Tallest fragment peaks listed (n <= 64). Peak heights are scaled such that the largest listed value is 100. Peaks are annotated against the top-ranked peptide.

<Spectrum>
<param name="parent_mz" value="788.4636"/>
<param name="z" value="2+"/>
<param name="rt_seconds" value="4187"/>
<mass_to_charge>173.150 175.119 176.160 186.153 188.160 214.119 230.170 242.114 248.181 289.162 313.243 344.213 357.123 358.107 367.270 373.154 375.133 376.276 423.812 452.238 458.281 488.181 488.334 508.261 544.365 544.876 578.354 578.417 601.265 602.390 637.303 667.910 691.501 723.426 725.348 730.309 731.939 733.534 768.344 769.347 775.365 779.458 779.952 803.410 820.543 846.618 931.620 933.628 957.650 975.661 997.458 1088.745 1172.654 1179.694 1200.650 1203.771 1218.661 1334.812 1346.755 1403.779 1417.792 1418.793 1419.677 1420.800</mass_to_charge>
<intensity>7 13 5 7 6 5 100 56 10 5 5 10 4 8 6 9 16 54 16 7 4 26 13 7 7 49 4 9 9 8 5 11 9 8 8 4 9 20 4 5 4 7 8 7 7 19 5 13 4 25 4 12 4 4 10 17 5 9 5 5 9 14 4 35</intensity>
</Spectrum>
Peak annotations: 230.170 intact tag; 242.114 b2; 376.276 y1; 544.876 y5^2; 488.181 b4; 975.661 y4; 733.534 y2; 846.618 y3; 1203.771 y6; 375.133 QMD internal; 488.334 y4^2; 1088.745 y5; 667.910 y7^2; 1200.650 b8; 601.265 b5; 731.939 y8^2; 1334.812 y7; 373.154 b3; 602.390 y6^2; 779.952 precursor-NH3^2; 723.426 y8-NH3^2; 779.458 precursor-H2O^2; 214.119 a2; 957.650 y4-H2O; 730.309 b6; 1172.654 a8
Match: (+42.01)-AQMDIELK(+229.16)K(+229.16)
Probability: 99%
Mods: acetylation on the N-terminus, a TMT 6/10/11-plex tag on K8 and a TMT 6/10/11-plex tag on K9
Elemental formula: C64[13C]8H124N14[15N]2O20S
Calculated monoisotopic mass: 1574.9108 Da
Error: +1.2 ppm
Explained intensity: 64%
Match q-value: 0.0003
From protein: GEO07746p1 (Pfdn1, Q9VMH8)
Species: Drosophila melanogaster
Stretches of unproven order: none

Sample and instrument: Sample source (organism): Drosophila melanogaster. The sample: run type: fraction series; strain: w1118; material: thorax (skeletal muscle), male; mixed conditions: age 1 week and 8 weeks; fraction: 14. The proteins underwent trypsin digestion. MS/MS on Orbitrap Fusion, fragmentation by HCD.